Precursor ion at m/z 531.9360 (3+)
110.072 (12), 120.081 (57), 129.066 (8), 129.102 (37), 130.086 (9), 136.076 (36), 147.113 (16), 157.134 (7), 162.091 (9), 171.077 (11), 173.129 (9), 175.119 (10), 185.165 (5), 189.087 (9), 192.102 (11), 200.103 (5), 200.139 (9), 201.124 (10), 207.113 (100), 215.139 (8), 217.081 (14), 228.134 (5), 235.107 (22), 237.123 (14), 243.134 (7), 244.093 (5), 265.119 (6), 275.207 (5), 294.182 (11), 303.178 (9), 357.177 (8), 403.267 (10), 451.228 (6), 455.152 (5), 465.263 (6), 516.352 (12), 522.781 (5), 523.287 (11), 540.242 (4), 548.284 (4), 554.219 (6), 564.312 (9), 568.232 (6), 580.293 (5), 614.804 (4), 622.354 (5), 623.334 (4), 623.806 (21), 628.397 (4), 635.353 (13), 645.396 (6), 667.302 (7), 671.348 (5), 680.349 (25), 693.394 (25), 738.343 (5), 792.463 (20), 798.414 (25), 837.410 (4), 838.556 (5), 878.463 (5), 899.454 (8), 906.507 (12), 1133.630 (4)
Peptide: SFLSDDHVAVTQFK 99%
Elemental formula: C72H108N18O23
Precursor error: +1.7 ppm
Bond coverage: 11 of 13
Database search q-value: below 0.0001
Order taken from the database: S1-F2, T11-Q12
Annotated peaks: 110.072 (immonium H) | 120.081 (immonium F) | 129.102 (y1-H2O) | 130.086 (y1-NH3) | 147.113 (y1) | 173.129 (int. LS-CO) | 201.124 (int. LS) | 207.113 (a2) | 235.107 (b2) | 294.182 (y2) | 455.152 (int. SDDH) | 465.263 (y8(2+)) | 522.781 (y9(2+)) | 523.287 (y4) | 580.293 (y10(2+)) | 614.804 (y11-H2O(2+)) | 622.354 (y5) | 623.806 (y11(2+)) | 671.348 (y12-H2O(2+)) | 680.349 (y12(2+)) | 693.394 (y6) | 792.463 (y7)
Another precursor seems to contribute: TDLENINFEIGAKK, charge 3, m/z 531.28; its peaks: 217.081 (b2) | 275.207 (y2) | 403.267 (y4) | 516.352 (y5) | 645.396 (y6) | 906.507 (y8) | 1133.630 (y10)

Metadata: The biological material was derived from Maribacter sp. MAR_2009_72. The sample: strain: MAR_2009_72 (DSM 29384); material: cells; medium: HaHa_100V with 0.3 g/L casamino acids; treatment: galactose; dose: 2 g/L; time: harvest at OD600 0.25. Protein cleavage by trypsin. Spectra were recorded on Q Exactive HF using HCD fragmentation.